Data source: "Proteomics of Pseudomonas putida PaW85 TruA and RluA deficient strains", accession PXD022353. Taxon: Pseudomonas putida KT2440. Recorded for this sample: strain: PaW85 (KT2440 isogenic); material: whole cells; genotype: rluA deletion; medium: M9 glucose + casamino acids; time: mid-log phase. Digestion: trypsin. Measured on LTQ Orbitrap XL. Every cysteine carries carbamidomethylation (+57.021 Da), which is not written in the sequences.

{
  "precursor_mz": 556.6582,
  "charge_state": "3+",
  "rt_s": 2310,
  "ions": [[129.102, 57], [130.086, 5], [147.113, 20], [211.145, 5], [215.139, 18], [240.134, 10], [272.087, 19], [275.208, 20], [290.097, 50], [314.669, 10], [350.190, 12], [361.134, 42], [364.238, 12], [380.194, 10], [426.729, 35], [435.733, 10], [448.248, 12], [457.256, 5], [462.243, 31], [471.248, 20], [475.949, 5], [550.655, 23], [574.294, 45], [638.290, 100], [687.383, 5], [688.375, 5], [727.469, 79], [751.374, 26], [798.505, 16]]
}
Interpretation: ELHKGAPHAPLIEKK (prob. 0.45); or ELHKGAPHAPLLEKK (prob. 0.45)
Neutral mass: 1666.953 Da
Labelled peaks (best match): [(147.113, "y1"), (275.208, "y2"), (727.469, "y6"), (364.238, "y6^2"), (798.505, "y7"), (475.949, "y13^3"), (380.194, "b3"), (435.733, "b8^2"), (471.248, "b9^2"), (129.102, "y1-H2O"), (130.086, "y1-NH3"), (426.729, "b8-H2O^2"), (462.243, "b9-H2O^2"), (688.375, "b13-H2O^2"), (215.139, "a2"), (550.655, "precursor-H2O^3"), (211.145, "PL internal")]